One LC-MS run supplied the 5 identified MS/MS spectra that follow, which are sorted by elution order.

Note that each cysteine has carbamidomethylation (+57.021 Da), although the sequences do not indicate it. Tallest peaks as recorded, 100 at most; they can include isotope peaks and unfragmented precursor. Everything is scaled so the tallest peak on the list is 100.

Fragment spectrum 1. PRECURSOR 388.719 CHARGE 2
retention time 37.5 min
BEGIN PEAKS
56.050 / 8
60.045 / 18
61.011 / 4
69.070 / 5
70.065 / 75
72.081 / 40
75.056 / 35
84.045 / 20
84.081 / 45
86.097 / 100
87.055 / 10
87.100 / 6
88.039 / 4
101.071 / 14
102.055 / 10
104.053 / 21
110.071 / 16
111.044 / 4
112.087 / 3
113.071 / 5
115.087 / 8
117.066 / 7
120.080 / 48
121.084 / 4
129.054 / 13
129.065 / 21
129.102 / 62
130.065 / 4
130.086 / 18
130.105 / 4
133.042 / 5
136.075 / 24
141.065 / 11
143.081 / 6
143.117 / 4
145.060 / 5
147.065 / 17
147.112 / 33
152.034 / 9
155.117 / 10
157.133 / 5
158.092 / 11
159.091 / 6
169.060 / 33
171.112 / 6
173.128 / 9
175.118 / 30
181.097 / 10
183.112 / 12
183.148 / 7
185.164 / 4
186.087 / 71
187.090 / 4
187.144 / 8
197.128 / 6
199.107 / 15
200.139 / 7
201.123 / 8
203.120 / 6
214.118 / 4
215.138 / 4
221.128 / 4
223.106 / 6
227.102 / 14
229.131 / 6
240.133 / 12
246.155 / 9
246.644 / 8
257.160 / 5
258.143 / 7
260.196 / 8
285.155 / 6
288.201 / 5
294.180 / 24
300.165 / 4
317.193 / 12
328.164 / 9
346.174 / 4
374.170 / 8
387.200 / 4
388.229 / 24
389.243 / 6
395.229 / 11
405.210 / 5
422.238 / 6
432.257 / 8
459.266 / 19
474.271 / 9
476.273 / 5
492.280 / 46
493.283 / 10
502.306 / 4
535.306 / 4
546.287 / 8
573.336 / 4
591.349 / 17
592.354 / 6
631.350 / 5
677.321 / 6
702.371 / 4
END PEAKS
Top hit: GQVPTFK [high]
Explained peaks:
y1: 147.112
y2: 294.180
y3: 395.229
y4: 492.280
y4^2: 246.644
y5: 591.349
b2: 186.087
b3: 285.155
y1-H2O: 129.102
y1-NH3: 130.086
y4-H2O: 474.271
y5-H2O: 573.336
b2-NH3: 169.060
a2: 158.092
a3: 257.160
int. PTF-H2O: 328.164
int. PTF: 346.174
P immonium: 70.065
V immonium: 72.081
Q-NH3 immonium: 84.045
K-NH3 immonium: 84.081
Q immonium: 101.071
F immonium: 120.080
F immonium iso1: 121.084
y1-H2O iso1: 130.105
b2 iso1: 187.090
y4 iso1: 493.283
y5 iso1: 592.354

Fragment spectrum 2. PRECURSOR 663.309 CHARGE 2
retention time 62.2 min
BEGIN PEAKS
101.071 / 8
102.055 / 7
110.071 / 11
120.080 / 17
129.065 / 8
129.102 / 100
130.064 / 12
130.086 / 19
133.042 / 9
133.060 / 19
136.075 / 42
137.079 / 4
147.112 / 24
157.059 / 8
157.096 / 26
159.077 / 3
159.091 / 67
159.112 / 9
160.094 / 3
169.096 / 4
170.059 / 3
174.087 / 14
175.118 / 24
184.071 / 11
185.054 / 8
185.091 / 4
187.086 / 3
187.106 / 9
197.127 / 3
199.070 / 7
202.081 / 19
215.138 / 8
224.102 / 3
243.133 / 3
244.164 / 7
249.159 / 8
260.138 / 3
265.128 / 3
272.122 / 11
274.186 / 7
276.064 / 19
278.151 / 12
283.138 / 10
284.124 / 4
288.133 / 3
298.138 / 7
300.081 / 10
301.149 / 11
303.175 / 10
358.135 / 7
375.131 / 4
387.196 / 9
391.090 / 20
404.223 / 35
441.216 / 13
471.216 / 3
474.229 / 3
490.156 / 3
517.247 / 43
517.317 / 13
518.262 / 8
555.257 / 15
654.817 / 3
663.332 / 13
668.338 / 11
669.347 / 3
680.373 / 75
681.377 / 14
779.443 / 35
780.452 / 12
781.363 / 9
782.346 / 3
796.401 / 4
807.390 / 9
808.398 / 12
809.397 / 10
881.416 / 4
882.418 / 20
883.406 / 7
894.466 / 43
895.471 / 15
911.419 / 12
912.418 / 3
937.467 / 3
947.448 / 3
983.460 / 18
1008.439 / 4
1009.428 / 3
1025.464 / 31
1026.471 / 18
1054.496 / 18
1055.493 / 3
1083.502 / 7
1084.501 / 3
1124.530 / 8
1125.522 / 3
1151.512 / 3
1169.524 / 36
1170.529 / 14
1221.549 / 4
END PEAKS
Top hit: NSVNDQLNYMK [high]
Explained peaks:
y1: 147.112
y2: 278.151
y3: 441.216
y4: 555.257
y5: 668.338
y6: 796.401
y7: 911.419
y8: 1025.464
y9: 1124.530
b2: 202.081
b3: 301.149
y1-H2O: 129.102
y1-NH3: 130.086
y8-NH3: 1008.439
b2-H2O: 184.071
b2-NH3: 185.054
b3-H2O: 283.138
b3-NH3: 284.124
a2: 174.087
int. NDQ: 358.135
int. NDQL: 471.216
Q immonium: 101.071
Y immonium: 136.075
Y immonium iso1: 137.079
y5 iso1: 669.347
y7 iso1: 912.418
y8 iso1: 1026.471

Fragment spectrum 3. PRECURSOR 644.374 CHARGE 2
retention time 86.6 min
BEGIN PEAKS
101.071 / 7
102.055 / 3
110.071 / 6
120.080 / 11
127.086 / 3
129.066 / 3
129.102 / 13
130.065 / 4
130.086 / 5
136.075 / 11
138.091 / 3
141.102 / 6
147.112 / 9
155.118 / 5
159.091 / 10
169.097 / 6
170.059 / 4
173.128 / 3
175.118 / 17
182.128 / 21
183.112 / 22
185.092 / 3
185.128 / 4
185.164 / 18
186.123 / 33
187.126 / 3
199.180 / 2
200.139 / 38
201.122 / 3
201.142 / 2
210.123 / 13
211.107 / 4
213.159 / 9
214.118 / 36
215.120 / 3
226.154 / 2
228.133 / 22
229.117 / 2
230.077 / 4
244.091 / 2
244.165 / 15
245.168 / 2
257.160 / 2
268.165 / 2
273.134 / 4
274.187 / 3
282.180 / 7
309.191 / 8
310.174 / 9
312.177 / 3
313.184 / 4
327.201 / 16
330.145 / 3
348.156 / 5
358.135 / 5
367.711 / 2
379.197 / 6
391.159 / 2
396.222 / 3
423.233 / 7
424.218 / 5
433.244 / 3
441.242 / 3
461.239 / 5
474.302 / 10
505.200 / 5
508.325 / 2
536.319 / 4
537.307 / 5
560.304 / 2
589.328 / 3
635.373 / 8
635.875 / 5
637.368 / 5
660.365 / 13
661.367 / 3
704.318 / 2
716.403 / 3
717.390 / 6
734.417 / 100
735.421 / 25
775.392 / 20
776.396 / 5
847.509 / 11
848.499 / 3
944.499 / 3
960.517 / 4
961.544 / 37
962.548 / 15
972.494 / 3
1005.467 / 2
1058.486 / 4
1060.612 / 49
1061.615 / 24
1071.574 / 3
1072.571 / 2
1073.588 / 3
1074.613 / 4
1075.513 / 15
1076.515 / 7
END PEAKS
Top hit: QVVNIPSYIVR [high]
Explained peaks:
y1: 175.118
y2: 274.187
y5: 637.368
y6: 734.417
y6^2: 367.711
y7: 847.509
y8: 961.544
y9: 1060.612
b2: 228.133
b3: 327.201
b4: 441.242
y2-NH3: 257.160
y6-H2O: 716.403
y6-NH3: 717.390
b2-H2O: 210.123
b2-NH3: 211.107
b3-H2O: 309.191
b3-NH3: 310.174
b4-H2O: 423.233
b4-NH3: 424.218
b5-H2O: 536.319
b5-NH3: 537.307
a1: 101.071
a2: 200.139
precursor-H2O^2: 635.373
int. PS: 185.092
int. IV-CO: 185.164
int. VN-CO: 186.123
int. IV: 213.159
int. VN: 214.118
int. VVN: 313.184
int. PSY-H2O: 330.145
int. PSY: 348.156
int. IPSY: 461.239
int. PSYIV: 560.304
Y immonium: 136.075
int. VN-CO iso1: 187.126
a2 iso1: 201.142
int. VN iso1: 215.120
precursor-H2O^2 iso1: 635.875
y6 iso1: 735.421
y8 iso1: 962.548
y9 iso1: 1061.615

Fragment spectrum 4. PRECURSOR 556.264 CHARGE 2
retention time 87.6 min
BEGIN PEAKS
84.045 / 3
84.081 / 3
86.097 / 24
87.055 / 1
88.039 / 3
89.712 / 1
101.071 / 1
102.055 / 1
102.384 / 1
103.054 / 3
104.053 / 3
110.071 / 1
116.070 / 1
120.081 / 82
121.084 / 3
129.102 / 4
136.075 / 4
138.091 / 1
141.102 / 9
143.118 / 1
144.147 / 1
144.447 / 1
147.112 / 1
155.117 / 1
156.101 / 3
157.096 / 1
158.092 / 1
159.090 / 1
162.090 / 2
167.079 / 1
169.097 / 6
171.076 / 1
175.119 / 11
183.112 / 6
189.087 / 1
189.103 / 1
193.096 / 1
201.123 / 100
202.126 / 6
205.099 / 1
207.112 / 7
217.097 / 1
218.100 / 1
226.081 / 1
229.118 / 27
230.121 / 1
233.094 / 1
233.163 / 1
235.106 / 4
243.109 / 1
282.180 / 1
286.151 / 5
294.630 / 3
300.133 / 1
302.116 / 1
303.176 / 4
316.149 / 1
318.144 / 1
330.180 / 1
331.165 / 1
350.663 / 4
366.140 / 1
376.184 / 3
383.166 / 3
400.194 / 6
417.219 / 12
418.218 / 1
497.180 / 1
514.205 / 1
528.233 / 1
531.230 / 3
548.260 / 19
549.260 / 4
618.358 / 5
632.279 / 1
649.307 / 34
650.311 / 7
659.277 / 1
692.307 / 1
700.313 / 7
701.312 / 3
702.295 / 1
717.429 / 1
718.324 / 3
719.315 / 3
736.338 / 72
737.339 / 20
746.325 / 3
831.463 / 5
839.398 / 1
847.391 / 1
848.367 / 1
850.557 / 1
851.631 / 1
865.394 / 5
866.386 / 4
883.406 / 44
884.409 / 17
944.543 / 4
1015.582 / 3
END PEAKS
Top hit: DLFSTMNQR [high]
Explained peaks:
y1: 175.119
y2: 303.176
y3: 417.219
y4: 548.260
y5: 649.307
y6: 736.338
y7: 883.406
b2: 229.118
b3: 376.184
y1-NH3: 158.092
y2-NH3: 286.151
y3-NH3: 400.194
y4-NH3: 531.230
y5-NH3: 632.279
y5-H2O^2: 316.149
y6-H2O: 718.324
y6-NH3: 719.315
y7-H2O: 865.394
y7-NH3: 866.386
a1: 88.039
a2: 201.123
int. ST-H2O: 171.076
int. ST: 189.087
int. TM-CO: 205.099
int. FS-CO: 207.112
int. FS-H2O: 217.097
int. TM: 233.094
int. FS: 235.106
int. NQ: 243.109
Q-NH3 immonium: 84.045
L/I immonium: 86.097
N immonium: 87.055
Q immonium: 101.071
M immonium: 104.053
F immonium: 120.081
F immonium iso1: 121.084
a2 iso1: 202.126
b2 iso1: 230.121
y4 iso1: 549.260
y5 iso1: 650.311
y6 iso1: 737.339
y7 iso1: 884.409

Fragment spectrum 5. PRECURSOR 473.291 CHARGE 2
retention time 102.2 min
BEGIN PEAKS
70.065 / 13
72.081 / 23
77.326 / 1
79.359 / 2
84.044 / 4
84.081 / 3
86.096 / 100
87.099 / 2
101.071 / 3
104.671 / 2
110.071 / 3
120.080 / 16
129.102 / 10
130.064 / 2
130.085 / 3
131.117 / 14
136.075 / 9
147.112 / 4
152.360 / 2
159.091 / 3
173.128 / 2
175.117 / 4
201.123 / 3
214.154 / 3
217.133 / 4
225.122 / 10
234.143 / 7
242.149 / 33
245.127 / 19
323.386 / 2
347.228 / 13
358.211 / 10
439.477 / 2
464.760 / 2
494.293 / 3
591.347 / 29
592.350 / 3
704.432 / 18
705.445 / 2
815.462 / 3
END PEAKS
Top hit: IQIPFISK [high]
Explained peaks:
y1: 147.112
y2: 234.143
y3: 347.228
y4: 494.293
y5: 591.347
y6: 704.432
b2: 242.149
y1-H2O: 129.102
y1-NH3: 130.085
y7-NH3: 815.462
b2-NH3: 225.122
a2: 214.154
int. IS-CO: 173.128
int. IS: 201.123
int. PF-CO: 217.133
int. PF: 245.127
int. IPF: 358.211
P immonium: 70.065
Q-NH3 immonium: 84.044
K-NH3 immonium: 84.081
L/I immonium: 86.096
Q immonium: 101.071
F immonium: 120.080
L/I immonium iso1: 87.099
y5 iso1: 592.350

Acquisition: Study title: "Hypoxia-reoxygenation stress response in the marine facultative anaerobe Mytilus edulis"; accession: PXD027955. Sampled organism(s): Mytilus edulis. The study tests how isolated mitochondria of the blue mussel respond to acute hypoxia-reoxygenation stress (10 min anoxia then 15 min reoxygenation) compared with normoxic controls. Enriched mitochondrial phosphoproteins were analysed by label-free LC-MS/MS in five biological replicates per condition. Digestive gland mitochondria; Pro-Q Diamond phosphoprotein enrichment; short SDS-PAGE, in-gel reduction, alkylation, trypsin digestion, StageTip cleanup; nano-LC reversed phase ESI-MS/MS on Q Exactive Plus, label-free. Experimental condition: material: digestive gland mitochondria; extract: phosphoprotein enrichment; treatment: hypoxia-reoxygenation (10 min anoxia, 15 min reoxygenation). The proteins had been digested by trypsin.